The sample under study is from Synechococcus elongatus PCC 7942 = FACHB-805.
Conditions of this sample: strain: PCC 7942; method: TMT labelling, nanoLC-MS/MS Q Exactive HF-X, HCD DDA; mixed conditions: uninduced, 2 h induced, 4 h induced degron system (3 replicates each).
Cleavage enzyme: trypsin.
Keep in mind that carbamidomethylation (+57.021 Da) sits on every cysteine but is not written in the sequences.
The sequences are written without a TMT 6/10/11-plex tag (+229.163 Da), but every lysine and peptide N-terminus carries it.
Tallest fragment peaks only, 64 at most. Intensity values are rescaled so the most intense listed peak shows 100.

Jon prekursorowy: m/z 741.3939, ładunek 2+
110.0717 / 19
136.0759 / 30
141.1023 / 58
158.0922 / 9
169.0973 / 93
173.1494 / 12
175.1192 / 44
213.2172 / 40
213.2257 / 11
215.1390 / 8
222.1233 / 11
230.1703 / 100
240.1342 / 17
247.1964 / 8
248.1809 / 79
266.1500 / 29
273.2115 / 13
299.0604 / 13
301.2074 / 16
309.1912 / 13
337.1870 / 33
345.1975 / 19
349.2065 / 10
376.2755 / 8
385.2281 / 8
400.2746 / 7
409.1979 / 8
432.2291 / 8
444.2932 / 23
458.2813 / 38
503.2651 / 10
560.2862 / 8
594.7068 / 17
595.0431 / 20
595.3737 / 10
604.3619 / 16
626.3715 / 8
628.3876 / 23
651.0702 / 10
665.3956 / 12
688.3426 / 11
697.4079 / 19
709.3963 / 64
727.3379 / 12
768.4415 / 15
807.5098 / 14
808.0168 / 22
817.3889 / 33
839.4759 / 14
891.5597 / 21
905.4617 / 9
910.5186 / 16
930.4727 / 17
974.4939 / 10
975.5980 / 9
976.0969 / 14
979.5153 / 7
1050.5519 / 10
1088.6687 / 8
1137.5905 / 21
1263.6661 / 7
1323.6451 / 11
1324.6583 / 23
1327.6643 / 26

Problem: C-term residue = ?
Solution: Arginine (R).

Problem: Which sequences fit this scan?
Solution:
#1 DSAGQELYTIR: 0.99

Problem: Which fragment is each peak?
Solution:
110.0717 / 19 none
136.0759 / 30 immonium Y
141.1023 / 58 none
158.0922 / 9 y1-NH3+
169.0973 / 93 none
173.1494 / 12 none
175.1192 / 44 y1+
213.2172 / 40 none
213.2257 / 11 none
215.1390 / 8 none
222.1233 / 11 none
230.1703 / 100 whole tag
240.1342 / 17 none
247.1964 / 8 none
248.1809 / 79 none
266.1500 / 29 none
273.2115 / 13 none
299.0604 / 13 none
301.2074 / 16 none
309.1912 / 13 none
337.1870 / 33 none
345.1975 / 19 b1+
349.2065 / 10 none
376.2755 / 8 none
385.2281 / 8 none
400.2746 / 7 none
409.1979 / 8 none
432.2291 / 8 b2+
444.2932 / 23 none
458.2813 / 38 none
503.2651 / 10 b3+
560.2862 / 8 b4+
594.7068 / 17 none
595.0431 / 20 none
595.3737 / 10 none
604.3619 / 16 none
626.3715 / 8 none
628.3876 / 23 none
651.0702 / 10 none
665.3956 / 12 y5+
688.3426 / 11 b5+
697.4079 / 19 none
709.3963 / 64 none
727.3379 / 12 none
768.4415 / 15 none
807.5098 / 14 none
808.0168 / 22 none
817.3889 / 33 b6+
839.4759 / 14 none
891.5597 / 21 none
905.4617 / 9 y7-NH3+
910.5186 / 16 none
930.4727 / 17 b7+
974.4939 / 10 none
975.5980 / 9 none
976.0969 / 14 none
979.5153 / 7 y8+
1050.5519 / 10 y9+
1088.6687 / 8 none
1137.5905 / 21 y10+
1263.6661 / 7 none
1323.6451 / 11 none
1324.6583 / 23 none
1327.6643 / 26 none

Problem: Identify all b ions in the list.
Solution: b1, b2, b3, b4, b5, b6 and b7.

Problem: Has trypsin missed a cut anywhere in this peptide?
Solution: None.